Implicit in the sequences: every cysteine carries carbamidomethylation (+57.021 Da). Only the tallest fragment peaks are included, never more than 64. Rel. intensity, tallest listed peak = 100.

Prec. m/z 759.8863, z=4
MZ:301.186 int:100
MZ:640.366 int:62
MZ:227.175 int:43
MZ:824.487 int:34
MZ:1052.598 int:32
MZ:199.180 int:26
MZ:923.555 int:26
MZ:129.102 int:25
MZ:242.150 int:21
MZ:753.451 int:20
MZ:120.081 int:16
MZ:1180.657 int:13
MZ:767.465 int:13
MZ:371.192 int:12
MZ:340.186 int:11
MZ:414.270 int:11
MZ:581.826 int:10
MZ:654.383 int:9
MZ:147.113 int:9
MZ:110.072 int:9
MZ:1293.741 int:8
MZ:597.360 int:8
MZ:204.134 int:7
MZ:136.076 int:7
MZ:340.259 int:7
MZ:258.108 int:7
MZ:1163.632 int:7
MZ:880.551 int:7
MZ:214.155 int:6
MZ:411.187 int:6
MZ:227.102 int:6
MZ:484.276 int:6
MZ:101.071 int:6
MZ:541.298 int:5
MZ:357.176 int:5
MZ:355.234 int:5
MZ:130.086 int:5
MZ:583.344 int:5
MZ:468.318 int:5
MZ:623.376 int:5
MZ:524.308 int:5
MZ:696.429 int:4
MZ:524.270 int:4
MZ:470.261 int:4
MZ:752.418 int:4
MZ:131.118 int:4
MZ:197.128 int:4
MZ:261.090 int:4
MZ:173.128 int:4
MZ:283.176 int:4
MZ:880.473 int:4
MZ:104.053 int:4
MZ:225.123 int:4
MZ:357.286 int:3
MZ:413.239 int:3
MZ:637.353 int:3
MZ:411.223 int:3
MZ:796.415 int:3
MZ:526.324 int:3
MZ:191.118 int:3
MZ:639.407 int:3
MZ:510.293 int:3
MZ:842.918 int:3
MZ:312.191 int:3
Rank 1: QLMEVFKFDTISEKTSDQIHFFFAK
Estimated confidence: 0.60
Neutral mass: 3035.516 Da
Annotated peaks: y1-H2O at 129.102; b2 at 242.150; F immonium at 120.081; y1 at 147.113; H immonium at 110.072; a2 at 214.155; a1 at 101.071; y1-NH3 at 130.086; M immonium at 104.053; b2-NH3 at 225.123; y6 at 796.415; y14++ at 842.918
Apparently also in the isolation window: LLLQEVALPEIPGK [z=2] - y2 at 204.134; b2 at 227.175; y3 at 301.186; b3 at 340.259; y4 at 414.270; b4 at 468.318; b5 at 597.360; y6 at 640.366; b6 at 696.429; y7 at 753.451; b7 at 767.465; y8 at 824.487; b8 at 880.551; y9 at 923.555; y10 at 1052.598; y11 at 1180.657; y12 at 1293.741

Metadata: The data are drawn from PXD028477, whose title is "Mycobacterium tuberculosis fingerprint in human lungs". Species in the dataset: Homo sapiens and Mycobacterium tuberculosis H37Rv. Conditions of this sample: material: exhaled breath condensate; extract: total protein, trypsin digest. Protease used: trypsin. The mass spectrometer used for acquisition was Q Exactive HF-X.